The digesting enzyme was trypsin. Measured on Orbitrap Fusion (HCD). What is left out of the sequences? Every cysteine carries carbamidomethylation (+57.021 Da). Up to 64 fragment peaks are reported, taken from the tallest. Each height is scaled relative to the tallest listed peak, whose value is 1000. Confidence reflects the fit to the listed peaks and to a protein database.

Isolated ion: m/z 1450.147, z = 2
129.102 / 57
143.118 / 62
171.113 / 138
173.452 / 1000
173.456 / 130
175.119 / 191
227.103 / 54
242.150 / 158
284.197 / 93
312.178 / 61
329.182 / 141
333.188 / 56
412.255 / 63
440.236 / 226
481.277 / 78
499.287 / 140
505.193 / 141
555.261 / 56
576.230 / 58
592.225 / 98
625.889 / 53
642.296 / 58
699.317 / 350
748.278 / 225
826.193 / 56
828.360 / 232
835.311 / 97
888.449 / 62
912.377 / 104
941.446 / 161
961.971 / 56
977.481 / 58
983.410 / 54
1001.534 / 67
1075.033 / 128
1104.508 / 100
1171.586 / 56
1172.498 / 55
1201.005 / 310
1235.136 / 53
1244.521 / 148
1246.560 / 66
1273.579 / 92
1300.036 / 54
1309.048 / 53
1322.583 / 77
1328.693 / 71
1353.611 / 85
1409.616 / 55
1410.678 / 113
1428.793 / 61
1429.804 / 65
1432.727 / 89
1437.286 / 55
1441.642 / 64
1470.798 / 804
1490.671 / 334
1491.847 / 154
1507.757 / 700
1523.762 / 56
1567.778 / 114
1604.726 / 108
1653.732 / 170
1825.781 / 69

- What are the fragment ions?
  * 143.118 = a2
* 171.113 = b2
* 175.119 = y1
* 284.197 = b3
* 312.178 = y2
* 329.182 = int. LQS
* 412.255 = b4
* 440.236 = y3
* 481.277 = b5-H2O
* 499.287 = b5
* 505.193 = int. PEYD
* 555.261 = y4
* 576.230 = int. PEYDA
* 642.296 = y5
* 699.317 = y6
* 828.360 = y7
* 888.449 = b8
* 941.446 = y8
* 1104.508 = y9
* 1201.005 = y21^2
* 1244.521 = y22^2
* 1246.560 = b12
* 1300.036 = y23-NH3^2
* 1322.583 = y11
* 1409.616 = b13
* 1441.642 = precursor-NH3^2
* 1490.671 = y13
* 1653.732 = y14
* 1825.781 = y16

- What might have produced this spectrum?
  AVLQSPEYDAGDYPASMYLEGSDQHR, probability 0.99